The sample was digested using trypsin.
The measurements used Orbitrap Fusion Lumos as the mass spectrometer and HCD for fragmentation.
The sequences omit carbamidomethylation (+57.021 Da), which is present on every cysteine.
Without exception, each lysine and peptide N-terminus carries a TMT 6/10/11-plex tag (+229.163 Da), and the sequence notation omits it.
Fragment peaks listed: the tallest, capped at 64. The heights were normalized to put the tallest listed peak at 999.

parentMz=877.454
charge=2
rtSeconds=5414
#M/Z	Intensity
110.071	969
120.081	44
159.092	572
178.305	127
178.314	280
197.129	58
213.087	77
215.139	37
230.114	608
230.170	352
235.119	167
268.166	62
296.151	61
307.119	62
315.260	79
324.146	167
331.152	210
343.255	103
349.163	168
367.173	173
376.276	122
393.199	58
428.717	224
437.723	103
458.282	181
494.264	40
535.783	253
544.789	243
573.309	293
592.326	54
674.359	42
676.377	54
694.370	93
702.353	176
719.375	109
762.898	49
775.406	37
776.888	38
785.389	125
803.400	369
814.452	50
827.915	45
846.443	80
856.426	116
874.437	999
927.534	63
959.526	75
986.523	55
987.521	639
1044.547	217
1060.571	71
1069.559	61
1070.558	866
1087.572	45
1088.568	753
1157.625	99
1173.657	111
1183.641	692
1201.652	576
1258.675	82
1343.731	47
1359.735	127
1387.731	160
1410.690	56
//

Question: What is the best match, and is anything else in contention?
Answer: IDDETALTLWHPN (confidence 0.99)

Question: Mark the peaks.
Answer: 110.071: immonium H, 159.092: immonium W, 197.129: internal LT-H2O, 213.087: y2-NH3, 215.139: internal LT, 230.114: y2, 230.170: whole tag, 235.119: internal HP, 296.151: internal WH-CO, 315.260: a1, 324.146: internal WH, 343.255: b1, 349.163: y3-H2O, 367.173: y3, 458.282: b2, 573.309: b3, 674.359: a4, 702.353: b4, 762.898: b11++, 775.406: a5, 785.389: b5-H2O, 803.400: b5, 846.443: a6, 856.426: b6-H2O, 874.437: b6, 959.526: a7, 987.521: b7, 1060.571: a8, 1070.558: b8-H2O, 1088.568: b8, 1173.657: a9, 1183.641: b9-H2O, 1201.652: b9, 1359.735: a10, 1387.731: b10

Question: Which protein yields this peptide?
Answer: Probable fructokinase-1 (At2g31390, Q9SID0), residues 214 to 226.

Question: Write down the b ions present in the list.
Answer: b1, b2, b3, b4, b5, b6, b7, b8, b9, b10 and b11.

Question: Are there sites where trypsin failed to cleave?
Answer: The peptide contains none.